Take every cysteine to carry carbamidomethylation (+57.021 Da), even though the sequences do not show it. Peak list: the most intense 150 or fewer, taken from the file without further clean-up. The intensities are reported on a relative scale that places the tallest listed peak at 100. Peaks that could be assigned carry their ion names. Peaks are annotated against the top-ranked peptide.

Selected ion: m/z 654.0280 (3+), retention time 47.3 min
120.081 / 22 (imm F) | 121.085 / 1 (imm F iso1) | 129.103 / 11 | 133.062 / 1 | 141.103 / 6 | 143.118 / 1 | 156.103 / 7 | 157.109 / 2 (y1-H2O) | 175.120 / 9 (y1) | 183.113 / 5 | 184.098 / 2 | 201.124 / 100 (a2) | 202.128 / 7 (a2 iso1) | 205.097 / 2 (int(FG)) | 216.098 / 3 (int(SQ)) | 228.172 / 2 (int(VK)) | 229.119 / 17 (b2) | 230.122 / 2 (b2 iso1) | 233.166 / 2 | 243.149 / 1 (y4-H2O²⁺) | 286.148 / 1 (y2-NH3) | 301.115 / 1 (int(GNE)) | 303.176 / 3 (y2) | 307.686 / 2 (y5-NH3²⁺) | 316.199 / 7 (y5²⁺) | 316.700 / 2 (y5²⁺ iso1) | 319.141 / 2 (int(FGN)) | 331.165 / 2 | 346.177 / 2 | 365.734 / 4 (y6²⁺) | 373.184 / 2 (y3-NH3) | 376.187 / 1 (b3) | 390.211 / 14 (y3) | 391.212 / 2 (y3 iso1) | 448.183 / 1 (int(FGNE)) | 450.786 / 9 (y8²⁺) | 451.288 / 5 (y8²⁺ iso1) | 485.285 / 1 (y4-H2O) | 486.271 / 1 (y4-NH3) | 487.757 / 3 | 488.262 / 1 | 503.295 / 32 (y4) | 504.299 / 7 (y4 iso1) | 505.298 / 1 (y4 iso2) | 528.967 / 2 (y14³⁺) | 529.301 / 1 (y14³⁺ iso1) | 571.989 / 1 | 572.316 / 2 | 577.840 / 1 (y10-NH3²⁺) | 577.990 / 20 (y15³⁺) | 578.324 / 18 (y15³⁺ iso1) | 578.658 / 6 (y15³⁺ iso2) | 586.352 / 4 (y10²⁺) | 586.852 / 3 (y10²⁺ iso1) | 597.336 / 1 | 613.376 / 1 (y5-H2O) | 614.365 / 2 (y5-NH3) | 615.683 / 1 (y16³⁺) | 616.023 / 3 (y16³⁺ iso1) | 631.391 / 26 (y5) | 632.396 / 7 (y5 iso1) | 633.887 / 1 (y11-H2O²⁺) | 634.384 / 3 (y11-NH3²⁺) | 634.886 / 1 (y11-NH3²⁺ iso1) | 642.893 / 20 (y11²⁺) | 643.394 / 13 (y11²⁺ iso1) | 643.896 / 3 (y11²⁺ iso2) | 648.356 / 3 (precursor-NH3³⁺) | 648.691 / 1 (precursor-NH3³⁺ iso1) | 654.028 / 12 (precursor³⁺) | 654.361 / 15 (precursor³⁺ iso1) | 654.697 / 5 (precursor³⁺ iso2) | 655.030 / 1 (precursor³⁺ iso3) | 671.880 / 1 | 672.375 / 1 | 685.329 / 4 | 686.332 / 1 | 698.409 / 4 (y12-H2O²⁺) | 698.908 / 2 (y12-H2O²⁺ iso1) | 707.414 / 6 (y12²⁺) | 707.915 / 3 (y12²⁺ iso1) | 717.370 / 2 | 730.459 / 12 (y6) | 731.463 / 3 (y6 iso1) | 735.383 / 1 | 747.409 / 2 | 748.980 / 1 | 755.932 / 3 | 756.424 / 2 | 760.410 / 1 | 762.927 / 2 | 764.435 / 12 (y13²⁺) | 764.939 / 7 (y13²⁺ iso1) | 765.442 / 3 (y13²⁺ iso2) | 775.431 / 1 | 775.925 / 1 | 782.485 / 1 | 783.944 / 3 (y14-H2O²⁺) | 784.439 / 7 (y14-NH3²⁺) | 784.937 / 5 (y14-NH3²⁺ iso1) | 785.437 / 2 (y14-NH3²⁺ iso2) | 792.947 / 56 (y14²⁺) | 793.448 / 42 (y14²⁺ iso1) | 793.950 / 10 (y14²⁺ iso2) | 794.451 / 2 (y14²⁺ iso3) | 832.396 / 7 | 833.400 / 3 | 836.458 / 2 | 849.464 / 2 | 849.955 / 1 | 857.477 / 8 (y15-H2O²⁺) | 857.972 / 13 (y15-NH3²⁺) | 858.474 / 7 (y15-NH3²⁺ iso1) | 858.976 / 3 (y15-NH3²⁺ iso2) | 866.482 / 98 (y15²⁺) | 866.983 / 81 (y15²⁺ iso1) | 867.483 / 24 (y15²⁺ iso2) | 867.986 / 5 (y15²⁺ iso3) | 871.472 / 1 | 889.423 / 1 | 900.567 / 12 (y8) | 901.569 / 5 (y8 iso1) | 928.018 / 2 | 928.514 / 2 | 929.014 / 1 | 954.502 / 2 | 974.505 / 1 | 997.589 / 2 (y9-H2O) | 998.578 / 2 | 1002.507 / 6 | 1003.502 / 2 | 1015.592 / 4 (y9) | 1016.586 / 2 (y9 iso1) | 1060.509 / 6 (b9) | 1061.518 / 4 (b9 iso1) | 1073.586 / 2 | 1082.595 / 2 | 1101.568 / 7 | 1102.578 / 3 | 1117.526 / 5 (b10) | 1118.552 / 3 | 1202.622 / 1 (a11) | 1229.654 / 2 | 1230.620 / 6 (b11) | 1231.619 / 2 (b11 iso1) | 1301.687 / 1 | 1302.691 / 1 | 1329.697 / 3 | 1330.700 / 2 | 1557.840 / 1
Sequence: DIFGNEIRDGLVKLSQR
Estimated confidence: very high, 99%
Modifications: none
Precursor mass error: +4.3 ppm
Explained intensity: 87%
Bond coverage: 16 of 16
Source protein: Tyrosine aminotransferase (TAT, P17735)
Position in protein: 299-315
Organism: Homo sapiens
Observed mass: 1959.062 Da

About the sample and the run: Sample from Homo sapiens. Enzyme used for proteolysis: trypsin. Spectra were acquired by HCD fragmentation.